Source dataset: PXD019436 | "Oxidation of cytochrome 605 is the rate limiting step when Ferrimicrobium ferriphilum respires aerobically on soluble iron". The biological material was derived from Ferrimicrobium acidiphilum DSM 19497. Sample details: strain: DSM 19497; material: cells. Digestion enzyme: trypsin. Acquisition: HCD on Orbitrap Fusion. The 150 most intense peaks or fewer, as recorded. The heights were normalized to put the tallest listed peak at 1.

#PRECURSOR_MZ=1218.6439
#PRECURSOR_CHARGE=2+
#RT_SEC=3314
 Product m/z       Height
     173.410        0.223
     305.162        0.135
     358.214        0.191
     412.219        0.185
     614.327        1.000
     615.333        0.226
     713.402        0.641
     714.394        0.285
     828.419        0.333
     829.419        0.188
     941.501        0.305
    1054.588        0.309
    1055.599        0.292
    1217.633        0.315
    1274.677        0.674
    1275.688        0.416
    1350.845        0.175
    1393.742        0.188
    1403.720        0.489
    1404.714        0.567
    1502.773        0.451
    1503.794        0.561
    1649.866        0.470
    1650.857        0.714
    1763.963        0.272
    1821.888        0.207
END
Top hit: VATGTPFLFVEGYLLDVPGLGDR
Match probability: 90%
Calculated monoisotopic mass: 2435.2737 Da
Error: -0.2 ppm
Cleavages seen: 9 of 22
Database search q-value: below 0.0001
Stretches of unproven order: V1-L8, G12-Y13, P18-R23
Matched peaks:
  358.214 internal-PFL
  412.219 b5-H2O
  614.327 y6
  615.333 y6 isotope
  713.402 y7
  828.419 y8
  829.419 y8 isotope
  941.501 y9
  1054.588 y10
  1055.599 y10 isotope
  1274.677 y12
  1275.688 y12 isotope
  1403.720 y13
  1404.714 y13 isotope
  1502.773 y14
  1649.866 y15
  1650.857 y15 isotope